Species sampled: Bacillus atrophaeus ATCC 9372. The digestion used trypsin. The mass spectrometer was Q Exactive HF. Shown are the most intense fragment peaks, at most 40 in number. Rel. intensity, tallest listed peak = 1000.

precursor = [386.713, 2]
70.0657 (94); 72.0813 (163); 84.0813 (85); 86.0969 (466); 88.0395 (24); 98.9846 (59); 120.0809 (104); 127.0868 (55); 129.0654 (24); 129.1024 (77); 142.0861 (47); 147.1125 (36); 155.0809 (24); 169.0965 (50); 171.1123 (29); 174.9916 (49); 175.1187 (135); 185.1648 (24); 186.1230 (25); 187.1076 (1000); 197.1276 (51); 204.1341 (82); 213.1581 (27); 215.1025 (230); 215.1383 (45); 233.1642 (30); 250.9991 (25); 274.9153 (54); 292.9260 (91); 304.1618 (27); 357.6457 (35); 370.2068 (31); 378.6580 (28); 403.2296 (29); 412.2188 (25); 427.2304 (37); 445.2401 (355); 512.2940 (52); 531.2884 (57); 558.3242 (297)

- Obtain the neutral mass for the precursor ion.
  771.411 Da = 2 × (m/z − 1.00728).

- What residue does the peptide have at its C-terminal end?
  That is lysine (K).

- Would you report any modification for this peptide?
  No reportable modification.

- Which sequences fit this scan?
  DVIGPSGK (0.99)

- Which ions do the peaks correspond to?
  [(147.1125, "y1"), (204.1341, "y2"), (445.2401, "y5"), (558.3242, "y6"), (215.1025, "b2"), (129.1024, "y1-18"), (186.1230, "y2-18"), (370.2068, "y4-18"), (427.2304, "y5-18"), (88.0395, "a1"), (187.1076, "a2"), (127.0868, "internal-GP-28"), (155.0809, "internal-GP"), (171.1123, "internal-IG"), (185.1648, "internal-VI-28"), (213.1581, "internal-VI"), (70.0657, "imm. P"), (72.0813, "imm. V"), (84.0813, "imm. K-17"), (86.0969, "imm. L/I")]

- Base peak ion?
  The peak at m/z 187.1076 is the ion a2, which here means the first 2 residues (DV), charge 1+, minus CO.

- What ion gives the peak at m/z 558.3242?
  m/z 558.3242 = y6; the last 6 residues (IGPSGK), charge 1+.

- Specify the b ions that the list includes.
  b2.